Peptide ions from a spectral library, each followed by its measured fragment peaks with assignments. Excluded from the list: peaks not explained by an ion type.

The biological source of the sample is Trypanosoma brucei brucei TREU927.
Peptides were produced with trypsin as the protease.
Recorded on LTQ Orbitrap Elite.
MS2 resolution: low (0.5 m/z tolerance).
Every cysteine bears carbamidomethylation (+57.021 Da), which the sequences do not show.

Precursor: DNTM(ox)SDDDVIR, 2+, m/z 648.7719
mass=288.2;height=9 y2
mass=387.3;height=5 y3
mass=460.2;height=7 b4-18
mass=502.4;height=4 y4
mass=525.5;height=41 y9-18^2
mass=534.4;height=28 y9^2
mass=547.3;height=8 b5-18
mass=548.3;height=10 b5-17
mass=640.0;height=100 parent-18^2
mass=732.5;height=6 y6
mass=819.5;height=32 y7
mass=820.5;height=9 y7 iso1
mass=966.5;height=11 y8
mass=967.5;height=4 y8 iso1
Confidence: 0.99

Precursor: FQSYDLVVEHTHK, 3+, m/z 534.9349
mass=259.1;height=5 b2-17
mass=276.1;height=13 b2
mass=481.7;height=3 y8^2
mass=621.0;height=7 y10^2
mass=655.6;height=18 y11-18^2
mass=664.6;height=100 y11^2
mass=720.0;height=13 b12-18^2 or y12-17^2
mass=750.5;height=3 y6
Confidence: 0.99

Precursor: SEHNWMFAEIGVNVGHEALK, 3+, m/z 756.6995
mass=336.2;height=2 b3-18
mass=354.2;height=2 b3
mass=460.4;height=2 y4
mass=468.3;height=3 b4
mass=654.4;height=12 y6
mass=664.6;height=100 b18-18^3 or b18-17^3
mass=685.0;height=40 y18^3
mass=742.7;height=3 y14^2
mass=867.5;height=8 y8
mass=868.7;height=5 y8 iso1
mass=958.4;height=12 y17^2
mass=966.7;height=2 y9
mass=1023.6;height=11 y10
mass=1024.7;height=4 y10 iso1
mass=1061.9;height=9 b19^2
mass=1132.6;height=4 b9
mass=1133.6;height=3 b9 iso1
mass=1136.7;height=2 y11
Confidence: 0.99